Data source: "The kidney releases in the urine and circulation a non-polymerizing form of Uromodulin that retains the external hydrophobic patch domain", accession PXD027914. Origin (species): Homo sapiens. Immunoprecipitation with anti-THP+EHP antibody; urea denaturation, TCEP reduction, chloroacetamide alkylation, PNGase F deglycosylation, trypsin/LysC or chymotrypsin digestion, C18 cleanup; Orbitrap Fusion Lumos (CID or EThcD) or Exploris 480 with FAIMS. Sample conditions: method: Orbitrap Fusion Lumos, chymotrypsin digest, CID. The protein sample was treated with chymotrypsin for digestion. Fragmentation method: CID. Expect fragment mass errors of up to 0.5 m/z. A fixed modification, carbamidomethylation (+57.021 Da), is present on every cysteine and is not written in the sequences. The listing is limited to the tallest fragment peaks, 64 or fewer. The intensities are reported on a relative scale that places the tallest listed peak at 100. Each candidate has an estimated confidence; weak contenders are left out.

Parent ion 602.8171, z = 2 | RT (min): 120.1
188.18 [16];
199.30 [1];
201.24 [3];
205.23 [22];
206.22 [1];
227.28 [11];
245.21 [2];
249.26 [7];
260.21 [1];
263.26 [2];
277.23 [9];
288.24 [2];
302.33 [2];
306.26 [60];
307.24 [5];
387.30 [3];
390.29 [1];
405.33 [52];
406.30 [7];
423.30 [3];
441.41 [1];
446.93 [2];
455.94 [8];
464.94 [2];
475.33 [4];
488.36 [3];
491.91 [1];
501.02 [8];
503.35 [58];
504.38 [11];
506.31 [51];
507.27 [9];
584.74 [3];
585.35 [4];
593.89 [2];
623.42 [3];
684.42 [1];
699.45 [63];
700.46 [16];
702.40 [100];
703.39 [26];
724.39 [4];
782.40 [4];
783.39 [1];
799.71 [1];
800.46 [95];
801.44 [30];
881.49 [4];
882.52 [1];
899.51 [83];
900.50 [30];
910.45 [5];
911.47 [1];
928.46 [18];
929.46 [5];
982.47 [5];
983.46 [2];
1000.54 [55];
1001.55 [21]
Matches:
* YLPEPVTVTW: 99%
Modifications: none | Chemical formula: C59H85N11O16 | Error: +1.7 ppm | Explained intensity: 92% | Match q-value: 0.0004 | Precursor neutral mass: 1203.620 Da | Termini: one end was not made by the enzyme | Residues the ladder does not order: Y1-L2, P3-E4, P5-V6
What each peak is:
188.18 [16] y1-NH3;
199.30 [1] unassigned;
201.24 [3] unassigned;
205.23 [22] y1;
206.22 [1] unassigned;
227.28 [11] unassigned;
245.21 [2] unassigned;
249.26 [7] a2;
260.21 [1] unassigned;
263.26 [2] unassigned;
277.23 [9] b2;
288.24 [2] unassigned;
302.33 [2] unassigned;
306.26 [60] y2;
307.24 [5] unassigned;
387.30 [3] y3-H2O;
390.29 [1] unassigned;
405.33 [52] y3;
406.30 [7] y3 M+1;
423.30 [3] unassigned;
441.41 [1] unassigned;
446.93 [2] unassigned;
455.94 [8] unassigned;
464.94 [2] unassigned;
475.33 [4] a4;
488.36 [3] y4-H2O;
491.91 [1] unassigned;
501.02 [8] unassigned;
503.35 [58] b4;
504.38 [11] b4 M+1;
506.31 [51] y4;
507.27 [9] y4 M+1;
584.74 [3] unassigned;
585.35 [4] unassigned;
593.89 [2] precursor-H2O^2+;
623.42 [3] unassigned;
684.42 [1] unassigned;
699.45 [63] b6;
700.46 [16] b6 M+1;
702.40 [100] y6;
703.39 [26] y6 M+1;
724.39 [4] unassigned;
782.40 [4] b7-H2O;
783.39 [1] b7-H2O M+1;
799.71 [1] unassigned;
800.46 [95] b7;
801.44 [30] b7 M+1;
881.49 [4] b8-H2O;
882.52 [1] b8-H2O M+1;
899.51 [83] b8;
900.50 [30] b8 M+1;
910.45 [5] y8-H2O;
911.47 [1] y8-H2O M+1;
928.46 [18] y8;
929.46 [5] y8 M+1;
982.47 [5] b9-H2O;
983.46 [2] b9-H2O M+1;
1000.54 [55] b9;
1001.55 [21] b9 M+1